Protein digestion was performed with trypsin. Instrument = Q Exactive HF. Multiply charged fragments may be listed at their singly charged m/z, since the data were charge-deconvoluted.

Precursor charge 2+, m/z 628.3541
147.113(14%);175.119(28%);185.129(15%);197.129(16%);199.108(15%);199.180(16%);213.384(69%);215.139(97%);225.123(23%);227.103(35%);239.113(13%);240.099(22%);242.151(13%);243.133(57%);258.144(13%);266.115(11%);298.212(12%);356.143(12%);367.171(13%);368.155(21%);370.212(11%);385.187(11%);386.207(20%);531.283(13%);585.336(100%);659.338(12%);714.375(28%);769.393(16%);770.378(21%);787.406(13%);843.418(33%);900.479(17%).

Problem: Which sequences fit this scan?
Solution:
1) EIILQQQQQK, confident, 99%

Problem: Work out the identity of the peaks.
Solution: 147.11 y1 | 531.28 y4 | 659.34 y5 | 787.41 y6 | 900.48 y7 | 243.13 b2 | 258.14 y2-NH3 | 386.21 y3-NH3 | 770.38 y6-NH3 | 225.12 b2-H2O | 215.14 a2

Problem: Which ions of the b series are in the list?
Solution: b2.

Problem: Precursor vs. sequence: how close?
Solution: Error in ppm: +0.4 (calculated m/z 628.3539).

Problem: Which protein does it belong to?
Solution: Histone-lysine N-methyltransferase 2C (KMT2C, Q8NEZ4), residues 2389 to 2398.